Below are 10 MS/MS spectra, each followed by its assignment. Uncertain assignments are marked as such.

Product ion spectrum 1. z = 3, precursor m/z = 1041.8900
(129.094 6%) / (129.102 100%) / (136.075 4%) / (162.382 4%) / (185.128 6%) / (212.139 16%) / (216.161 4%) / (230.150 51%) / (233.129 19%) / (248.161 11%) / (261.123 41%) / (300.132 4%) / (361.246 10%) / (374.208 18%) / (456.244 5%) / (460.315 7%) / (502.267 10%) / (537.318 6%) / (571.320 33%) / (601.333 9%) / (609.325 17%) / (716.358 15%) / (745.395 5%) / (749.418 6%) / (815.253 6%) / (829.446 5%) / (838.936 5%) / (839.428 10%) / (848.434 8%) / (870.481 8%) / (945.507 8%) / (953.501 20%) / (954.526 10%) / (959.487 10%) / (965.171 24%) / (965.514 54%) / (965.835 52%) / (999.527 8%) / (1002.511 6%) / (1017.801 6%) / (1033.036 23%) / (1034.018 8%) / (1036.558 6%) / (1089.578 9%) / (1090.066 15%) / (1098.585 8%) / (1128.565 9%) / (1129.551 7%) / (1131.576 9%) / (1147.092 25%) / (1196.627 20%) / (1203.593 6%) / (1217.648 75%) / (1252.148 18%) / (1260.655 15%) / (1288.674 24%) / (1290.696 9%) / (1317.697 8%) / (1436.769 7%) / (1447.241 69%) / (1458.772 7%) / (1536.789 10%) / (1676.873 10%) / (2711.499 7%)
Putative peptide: TKPYIQVDIGGGQTKTFAPEEISAMVLTK via the M+1 peak (prob. 0.90)
Elemental formula: C140H228N34O44S
Organism: Homo sapiens
Assignments: 129.10 [y1-H2O]; 136.08 [imm. Y]; 212.14 [b2-H2O]; 230.15 [b2]; 233.13 [internal-PY-CO]; 248.16 [y2]; 261.12 [internal-PY]; 300.13 [internal-GGGQ]; 361.25 [y3]; 374.21 [internal-PYI]; 456.24 [internal-IQVD]; 460.32 [y4]; 502.27 [internal-PYIQ]; 601.33 [internal-PYIQV]; 609.33 [y11++]; 716.36 [internal-PYIQVD]; 749.42 [y7]; 945.51 [b8]; 953.50 [b18++]; 965.17 [y27+++]; 965.51 [y27+++ iso1]; 1033.04 [y20++]; 1089.58 [y21++]; 1098.59 [b10-NH3]; 1147.09 [y22++]; 1196.63 [y23++]; 1217.65 [y11]; 1252.15 [y24-NH3++]; 1260.66 [y24++]; 1288.67 [y12]; 1447.24 [y27++]; 1458.77 [b14]; 1536.79 [y14]

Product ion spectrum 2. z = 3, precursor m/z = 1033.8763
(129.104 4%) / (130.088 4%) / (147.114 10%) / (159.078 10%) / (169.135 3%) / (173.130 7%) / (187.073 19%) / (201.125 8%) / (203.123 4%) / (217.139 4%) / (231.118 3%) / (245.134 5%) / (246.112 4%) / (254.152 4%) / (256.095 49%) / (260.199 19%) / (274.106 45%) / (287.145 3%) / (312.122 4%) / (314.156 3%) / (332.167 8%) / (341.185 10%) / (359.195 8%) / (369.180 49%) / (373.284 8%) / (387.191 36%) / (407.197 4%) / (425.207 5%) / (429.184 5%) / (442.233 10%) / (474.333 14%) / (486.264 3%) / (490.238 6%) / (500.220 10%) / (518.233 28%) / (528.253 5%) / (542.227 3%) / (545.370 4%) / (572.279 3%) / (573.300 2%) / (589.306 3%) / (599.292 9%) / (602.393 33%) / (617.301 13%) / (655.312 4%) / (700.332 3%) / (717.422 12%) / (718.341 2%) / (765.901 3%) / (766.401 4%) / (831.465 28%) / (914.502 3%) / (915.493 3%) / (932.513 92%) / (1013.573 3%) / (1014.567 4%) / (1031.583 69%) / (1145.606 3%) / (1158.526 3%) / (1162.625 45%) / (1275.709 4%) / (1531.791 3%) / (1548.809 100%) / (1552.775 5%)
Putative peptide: (+42.01)-SSGLPVGLDKMLVDDIGDVTITNDGATILK (prob. 0.55); or (+42.01)-SSLGPVGLDKMLVDDIGDVTITNDGATILK (prob. 0.15)
Two adjacent residues could be the other way round.
Assignments (top candidate): 129.10 [y1-H2O]; 130.09 [y1-NH3]; 147.11 [y1]; 173.13 [internal-VT-CO]; 201.13 [internal-VT]; 217.14 [internal-ML-CO]; 245.13 [internal-ML]; 246.11 [a3]; 254.15 [internal-PVG]; 256.10 [b3-H2O]; 260.20 [y2]; 274.11 [b3]; 359.20 [a4]; 369.18 [b4-H2O]; 373.28 [y3]; 387.19 [b4]; 474.33 [y4]; 545.37 [y5]; 602.39 [y6]; 717.42 [y7]; 831.47 [y8]; 914.50 [y9-H2O]; 915.49 [y9-NH3]; 932.51 [y9]; 1552.78 [b15-NH3]

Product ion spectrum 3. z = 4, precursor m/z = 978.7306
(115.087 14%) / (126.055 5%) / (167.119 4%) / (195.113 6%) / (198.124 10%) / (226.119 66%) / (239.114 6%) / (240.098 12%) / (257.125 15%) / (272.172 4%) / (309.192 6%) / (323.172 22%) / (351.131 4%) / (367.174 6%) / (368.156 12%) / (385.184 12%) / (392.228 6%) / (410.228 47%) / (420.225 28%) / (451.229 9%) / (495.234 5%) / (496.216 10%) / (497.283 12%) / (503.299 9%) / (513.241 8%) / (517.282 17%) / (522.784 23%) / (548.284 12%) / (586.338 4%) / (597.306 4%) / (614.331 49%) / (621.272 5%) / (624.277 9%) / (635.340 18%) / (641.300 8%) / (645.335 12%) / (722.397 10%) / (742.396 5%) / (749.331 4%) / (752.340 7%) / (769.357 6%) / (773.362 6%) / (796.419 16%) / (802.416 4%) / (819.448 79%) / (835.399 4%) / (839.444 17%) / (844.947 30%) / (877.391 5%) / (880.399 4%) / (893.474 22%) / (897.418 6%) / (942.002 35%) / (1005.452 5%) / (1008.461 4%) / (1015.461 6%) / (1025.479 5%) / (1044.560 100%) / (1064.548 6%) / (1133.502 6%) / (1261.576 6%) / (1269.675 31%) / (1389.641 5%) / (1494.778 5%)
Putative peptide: MTPSGFQQQQQQQQQQQPPPPPQPQPQPPQPQPR (prob. 0.99)
Elemental formula: C169H259N53O53S
Organism: Homo sapiens
Assignments: 167.12 [internal-PP-CO]; 195.11 [internal-PP]; 198.12 [internal-QP-CO]; 226.12 [internal-QP]; 257.13 [internal-QQ]; 272.17 [y2]; 323.17 [internal-QPP]; 385.18 [internal-QQQ]; 410.23 [y7++]; 420.23 [internal-QPPP]; 451.23 [internal-QQPP]; 497.28 [y4]; 513.24 [internal-QQQQ]; 517.28 [internal-PPPPQ]; 522.78 [y9++]; 548.28 [internal-PPQPQ]; 614.33 [internal-PPPPPQ]; 621.27 [b6]; 635.34 [y11++]; 645.34 [internal-PPPQPQ]; 722.40 [y6]; 749.33 [b7]; 796.42 [y14++]; 802.42 [y7-NH3]; 819.45 [y7]; 844.95 [y15++]; 877.39 [b8]; 893.47 [y16++]; 942.00 [y17++]; 1005.45 [b9]; 1044.56 [y9]; 1133.50 [b10]; 1261.58 [b11]; 1269.68 [y11]; 1494.78 [y13]

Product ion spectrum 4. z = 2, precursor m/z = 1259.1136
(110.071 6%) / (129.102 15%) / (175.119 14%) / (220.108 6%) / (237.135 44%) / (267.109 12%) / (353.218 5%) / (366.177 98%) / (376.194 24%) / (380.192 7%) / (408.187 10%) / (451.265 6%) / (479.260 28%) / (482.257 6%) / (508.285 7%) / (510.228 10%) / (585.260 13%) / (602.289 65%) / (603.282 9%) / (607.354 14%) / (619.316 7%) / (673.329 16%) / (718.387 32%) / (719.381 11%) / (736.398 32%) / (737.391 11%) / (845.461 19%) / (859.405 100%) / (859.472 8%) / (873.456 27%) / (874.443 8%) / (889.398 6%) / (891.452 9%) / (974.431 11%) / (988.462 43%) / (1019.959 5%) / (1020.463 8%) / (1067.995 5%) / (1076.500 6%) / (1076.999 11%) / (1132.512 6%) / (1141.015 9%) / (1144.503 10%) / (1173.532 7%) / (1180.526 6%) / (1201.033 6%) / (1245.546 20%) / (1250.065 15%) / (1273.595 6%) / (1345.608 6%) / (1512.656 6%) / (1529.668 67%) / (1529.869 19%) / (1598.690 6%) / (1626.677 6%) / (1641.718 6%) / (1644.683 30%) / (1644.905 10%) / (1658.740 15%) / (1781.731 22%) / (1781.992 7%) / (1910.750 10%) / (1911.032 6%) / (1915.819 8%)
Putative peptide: VHELKEHN(+0.98)GQVTGIDWAPESNR (prob. 0.75); or VHELKEHNGQ(+0.98)VTGIDWAPESNR (prob. 0.20)
The doubt is over which residue is modified.
Organism: Homo sapiens
Assignments (top candidate): 110.07 [imm. H]; 175.12 [y1]; 237.14 [b2]; 267.11 [internal-HE]; 366.18 [b3]; 376.19 [y3]; 380.19 [internal-HEL]; 451.27 [a4]; 479.26 [b4]; 508.29 [internal-HELK]; 510.23 [internal-KEHN(+0.98)]; 585.26 [y5-NH3]; 602.29 [y5]; 607.35 [b5]; 673.33 [y6]; 718.39 [b6-H2O]; 736.40 [b6]; 845.46 [a7]; 859.41 [y7]; 873.46 [b7]; 974.43 [y8]

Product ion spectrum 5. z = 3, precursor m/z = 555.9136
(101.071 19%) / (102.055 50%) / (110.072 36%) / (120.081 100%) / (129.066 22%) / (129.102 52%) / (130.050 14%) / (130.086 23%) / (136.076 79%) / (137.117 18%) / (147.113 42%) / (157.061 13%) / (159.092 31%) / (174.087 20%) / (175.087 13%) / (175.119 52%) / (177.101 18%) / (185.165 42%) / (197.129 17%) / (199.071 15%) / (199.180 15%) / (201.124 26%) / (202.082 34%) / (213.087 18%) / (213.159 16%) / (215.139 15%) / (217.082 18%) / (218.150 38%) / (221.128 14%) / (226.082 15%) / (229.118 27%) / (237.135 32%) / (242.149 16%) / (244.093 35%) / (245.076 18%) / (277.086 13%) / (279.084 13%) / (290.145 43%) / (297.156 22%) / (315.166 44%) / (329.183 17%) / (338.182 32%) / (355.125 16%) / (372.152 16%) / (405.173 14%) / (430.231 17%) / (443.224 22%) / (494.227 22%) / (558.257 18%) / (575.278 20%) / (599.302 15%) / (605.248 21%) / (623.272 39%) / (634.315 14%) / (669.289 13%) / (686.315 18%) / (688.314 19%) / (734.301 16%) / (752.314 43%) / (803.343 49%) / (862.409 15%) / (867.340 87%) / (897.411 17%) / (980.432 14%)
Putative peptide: NSLQDQLDEEM(+15.99)EAK (prob. 0.99)
Elemental formula: C66H108N18O30S
Organism: Homo sapiens
Assignments: 101.07 [imm. Q]; 102.06 [imm. E]; 129.10 [y1-H2O]; 130.09 [y1-NH3]; 147.11 [y1]; 174.09 [a2]; 201.12 [y2-NH3]; 202.08 [b2]; 218.15 [y2]; 297.16 [b3-H2O]; 315.17 [b3]; 329.18 [y3-H2O]; 372.15 [internal-QDQ]; 430.23 [y4-CH4SO]; 443.22 [b4]; 494.23 [y4]; 558.26 [b5]; 623.27 [y5]; 669.29 [b6-NH3]; 686.32 [b6]; 688.31 [y6-CH4SO]; 734.30 [y6-H2O]; 752.31 [y6]; 803.34 [y7-CH4SO]; 867.34 [y7]; 980.43 [y8]

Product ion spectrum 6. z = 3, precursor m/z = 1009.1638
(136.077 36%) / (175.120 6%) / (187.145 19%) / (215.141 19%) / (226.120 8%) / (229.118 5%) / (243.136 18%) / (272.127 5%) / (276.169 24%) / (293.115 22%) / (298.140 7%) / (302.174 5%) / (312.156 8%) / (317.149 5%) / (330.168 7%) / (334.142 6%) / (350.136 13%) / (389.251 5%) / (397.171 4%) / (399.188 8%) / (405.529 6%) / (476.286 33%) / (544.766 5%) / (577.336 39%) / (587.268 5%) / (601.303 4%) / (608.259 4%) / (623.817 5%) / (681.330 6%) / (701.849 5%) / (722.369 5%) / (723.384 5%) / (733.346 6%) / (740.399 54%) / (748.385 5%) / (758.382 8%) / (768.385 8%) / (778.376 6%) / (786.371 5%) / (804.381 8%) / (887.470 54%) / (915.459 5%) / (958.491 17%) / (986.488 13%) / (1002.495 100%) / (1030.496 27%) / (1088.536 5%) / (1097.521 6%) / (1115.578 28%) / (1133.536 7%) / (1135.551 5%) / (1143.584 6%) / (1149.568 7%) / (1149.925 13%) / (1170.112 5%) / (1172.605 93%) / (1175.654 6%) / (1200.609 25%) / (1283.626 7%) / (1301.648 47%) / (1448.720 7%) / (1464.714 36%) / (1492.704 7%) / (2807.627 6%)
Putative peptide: TLSSSTQAN(+0.98)LEIDSLYEGIDFYTSITR (prob. 0.85); or TLSSSTQ(+0.98)ANLEIDSLYEGIDFYTSITR (prob. 0.10)
The doubt is over which residue is modified.
Elemental formula: C132H205N31O50
Organism: Homo sapiens
Assignments (top candidate): 136.08 [imm. Y]; 175.12 [y1]; 187.15 [a2]; 215.14 [b2]; 229.12 [internal-N(+0.98)L]; 243.14 [internal-LE]; 276.17 [y2]; 293.12 [internal-YE]; 302.17 [b3]; 317.15 [internal-STQ]; 350.14 [internal-YEG]; 389.25 [y3]; 476.29 [y4]; 577.34 [y5]; 740.40 [y6]; 887.47 [y7]; 986.49 [b10-H2O]; 1002.50 [y8]; 1115.58 [y9]; 1133.54 [b11]; 1172.61 [y10]; 1283.63 [y11-H2O]; 1301.65 [y11]; 1464.71 [y12]

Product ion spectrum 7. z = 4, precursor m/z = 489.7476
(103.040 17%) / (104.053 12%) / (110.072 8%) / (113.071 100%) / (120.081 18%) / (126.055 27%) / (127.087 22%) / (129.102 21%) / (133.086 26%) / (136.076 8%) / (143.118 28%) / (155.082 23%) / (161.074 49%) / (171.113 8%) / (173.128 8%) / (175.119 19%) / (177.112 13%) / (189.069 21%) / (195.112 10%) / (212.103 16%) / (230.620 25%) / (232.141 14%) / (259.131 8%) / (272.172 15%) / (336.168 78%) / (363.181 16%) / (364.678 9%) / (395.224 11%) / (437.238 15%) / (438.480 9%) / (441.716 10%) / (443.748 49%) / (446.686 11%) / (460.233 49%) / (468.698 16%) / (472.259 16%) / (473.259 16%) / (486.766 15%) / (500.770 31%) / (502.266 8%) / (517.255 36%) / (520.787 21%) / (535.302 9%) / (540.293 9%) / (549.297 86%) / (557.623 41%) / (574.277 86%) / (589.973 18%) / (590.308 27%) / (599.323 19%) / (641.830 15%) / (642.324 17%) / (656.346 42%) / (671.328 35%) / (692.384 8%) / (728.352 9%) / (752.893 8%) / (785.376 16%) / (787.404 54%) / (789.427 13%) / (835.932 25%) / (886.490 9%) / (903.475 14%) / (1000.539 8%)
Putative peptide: GMPPPLRGGPGGPGGPGGPMGR (prob. 0.99)
Elemental formula: C83H134N28O23S2
Organism: Homo sapiens
Assignments: 104.05 [imm. M]; 127.09 [internal-GP-CO]; 155.08 [internal-GP]; 161.07 [a2]; 175.12 [y1]; 189.07 [b2]; 195.11 [internal-PP]; 212.10 [internal-GGP]; 230.62 [y4++]; 232.14 [y2]; 259.13 [y5++]; 336.17 [y7++]; 363.18 [y3]; 364.68 [y8++]; 441.72 [y10++]; 460.23 [y4]; 517.26 [y5]; 557.62 [y19+++]; 574.28 [y6]; 589.97 [y20+++]; 590.31 [y20+++ iso1]; 671.33 [y7]; 728.35 [y8]; 785.38 [y9]; 787.40 [y18++]; 835.93 [y19++]

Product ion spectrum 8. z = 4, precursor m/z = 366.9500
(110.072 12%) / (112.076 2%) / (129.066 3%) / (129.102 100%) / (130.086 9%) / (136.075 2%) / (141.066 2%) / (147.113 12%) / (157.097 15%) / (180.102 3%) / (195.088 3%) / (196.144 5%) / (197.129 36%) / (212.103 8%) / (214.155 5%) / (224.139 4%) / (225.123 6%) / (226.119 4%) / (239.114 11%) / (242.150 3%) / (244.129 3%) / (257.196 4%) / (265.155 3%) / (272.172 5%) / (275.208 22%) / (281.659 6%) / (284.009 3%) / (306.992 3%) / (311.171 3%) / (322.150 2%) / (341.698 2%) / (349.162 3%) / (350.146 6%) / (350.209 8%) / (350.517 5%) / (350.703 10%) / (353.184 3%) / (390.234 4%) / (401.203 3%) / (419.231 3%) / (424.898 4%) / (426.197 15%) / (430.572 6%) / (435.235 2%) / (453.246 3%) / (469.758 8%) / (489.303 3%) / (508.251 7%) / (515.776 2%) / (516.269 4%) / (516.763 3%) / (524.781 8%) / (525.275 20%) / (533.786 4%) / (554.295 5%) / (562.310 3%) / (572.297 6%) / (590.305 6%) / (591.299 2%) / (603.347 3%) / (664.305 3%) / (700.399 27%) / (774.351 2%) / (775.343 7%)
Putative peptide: GVQ(+0.98)LQTHPNVDKK (prob. 0.90)
Elemental formula: C63H105N19O21
Organism: Homo sapiens
Assignments: 110.07 [imm. H]; 129.10 [a2]; 130.09 [y1-NH3]; 147.11 [y1]; 157.10 [b2]; 212.10 [internal-PN]; 214.16 [internal-LQ-CO]; 239.11 [internal-TH]; 242.15 [internal-LQ]; 244.13 [internal-DK]; 257.20 [y2-H2O]; 275.21 [y2]; 311.17 [internal-PNV]; 341.70 [y6-H2O++]; 349.16 [internal-HPN]; 350.70 [y6++]; 390.23 [y3]; 419.23 [y7++]; 426.20 [internal-PNVD]; 469.76 [y8++]; 489.30 [y4]; 524.78 [y9-H2O++]; 525.28 [y9-NH3++]; 533.79 [y9++]; 554.30 [internal-PNVDK]; 603.35 [y5]; 700.40 [y6]

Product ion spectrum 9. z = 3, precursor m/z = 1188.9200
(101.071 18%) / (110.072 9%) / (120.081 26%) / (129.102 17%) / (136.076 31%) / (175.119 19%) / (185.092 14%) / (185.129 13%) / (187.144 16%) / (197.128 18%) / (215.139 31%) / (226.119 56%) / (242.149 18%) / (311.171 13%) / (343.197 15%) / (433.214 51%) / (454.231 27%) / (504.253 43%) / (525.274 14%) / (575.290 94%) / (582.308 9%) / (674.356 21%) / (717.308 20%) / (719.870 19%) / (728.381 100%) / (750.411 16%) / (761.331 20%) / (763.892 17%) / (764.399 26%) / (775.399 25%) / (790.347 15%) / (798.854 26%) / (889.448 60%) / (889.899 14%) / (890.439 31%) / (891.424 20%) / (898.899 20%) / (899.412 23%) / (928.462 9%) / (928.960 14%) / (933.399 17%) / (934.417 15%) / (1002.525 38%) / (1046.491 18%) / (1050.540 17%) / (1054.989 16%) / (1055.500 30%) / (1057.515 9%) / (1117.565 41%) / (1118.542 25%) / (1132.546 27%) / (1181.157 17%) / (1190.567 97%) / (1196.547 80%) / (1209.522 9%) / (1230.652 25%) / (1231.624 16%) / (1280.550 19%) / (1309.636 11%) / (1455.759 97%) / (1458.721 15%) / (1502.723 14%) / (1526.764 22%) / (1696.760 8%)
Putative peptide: YAGEFEHVFEASTAGVTLQAPQLDINTVAAGGGSR via the M+1 peak (prob. 0.90)
Elemental formula: C156H239N43O53
Organism: Homo sapiens
Assignments: 101.07 [imm. Q]; 110.07 [imm. H]; 120.08 [imm. F]; 136.08 [imm. Y]; 175.12 [y1]; 187.14 [internal-TL-CO]; 197.13 [internal-TL-H2O]; 215.14 [internal-TL]; 226.12 [internal-PQ]; 242.15 [internal-LQ]; 343.20 [internal-TLQ]; 433.21 [y5]; 454.23 [internal-PQLD]; 504.25 [y6]; 575.29 [y7]; 674.36 [y8]; 719.87 [y15-NH3++]; 728.38 [y15++]; 761.33 [b14-H2O++]; 763.89 [y16++]; 764.40 [y16++ iso1]; 775.40 [y9]; 798.85 [b15++]; 889.45 [y10]; 889.90 [b17-H2O++]; 898.90 [b17++]; 933.40 [b8]; 1002.53 [y11]; 1046.49 [b20-NH3++]; 1054.99 [b20++]; 1117.57 [y12]; 1209.52 [b10]; 1230.65 [y13]; 1280.55 [b11]; 1455.76 [y15]; 1526.76 [y16]

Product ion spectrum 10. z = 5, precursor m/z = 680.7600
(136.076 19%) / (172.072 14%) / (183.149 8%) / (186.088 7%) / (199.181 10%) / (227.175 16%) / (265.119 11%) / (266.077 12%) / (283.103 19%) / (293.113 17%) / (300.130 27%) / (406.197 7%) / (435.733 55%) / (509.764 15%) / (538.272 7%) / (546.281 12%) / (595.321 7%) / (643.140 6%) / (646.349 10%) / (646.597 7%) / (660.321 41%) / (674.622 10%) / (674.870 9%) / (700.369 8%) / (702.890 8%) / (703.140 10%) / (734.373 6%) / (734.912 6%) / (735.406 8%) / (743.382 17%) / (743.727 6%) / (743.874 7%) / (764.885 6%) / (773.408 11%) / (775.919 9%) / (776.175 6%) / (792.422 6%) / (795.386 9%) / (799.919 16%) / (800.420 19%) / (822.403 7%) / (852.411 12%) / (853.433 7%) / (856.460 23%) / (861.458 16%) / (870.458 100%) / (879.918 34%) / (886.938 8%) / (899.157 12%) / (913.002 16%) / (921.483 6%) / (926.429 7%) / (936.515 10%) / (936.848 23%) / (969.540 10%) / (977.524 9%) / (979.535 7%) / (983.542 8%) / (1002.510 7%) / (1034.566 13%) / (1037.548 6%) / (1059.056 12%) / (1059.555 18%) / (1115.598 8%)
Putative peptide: NGQYELIIQLHEKEQHVQDIIPINSHFR via the M+1 peak (prob. 0.90)
Elemental formula: C152H236N44O45
Organism: Homo sapiens
Assignments: 136.08 [imm. Y]; 172.07 [b2]; 186.09 [internal-GQ]; 199.18 [internal-LI-CO]; 227.18 [internal-LI]; 265.12 [internal-YE-CO]; 283.10 [b3-NH3]; 293.11 [internal-YE]; 300.13 [b3]; 406.20 [internal-YEL]; 435.73 [y7++]; 546.28 [y4]; 646.35 [b11-H2O++]; 660.32 [y5]; 773.41 [y6]; 853.43 [y7-NH3]; 870.46 [y7]; 936.52 [y23+++]; 936.85 [y23+++ iso1]; 979.54 [y24+++]; 983.54 [y8]; 1059.56 [b9]

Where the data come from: The sample is from Homo sapiens. Proteins were subjected to digestion with trypsin. The spectra were recorded with HCD fragmentation.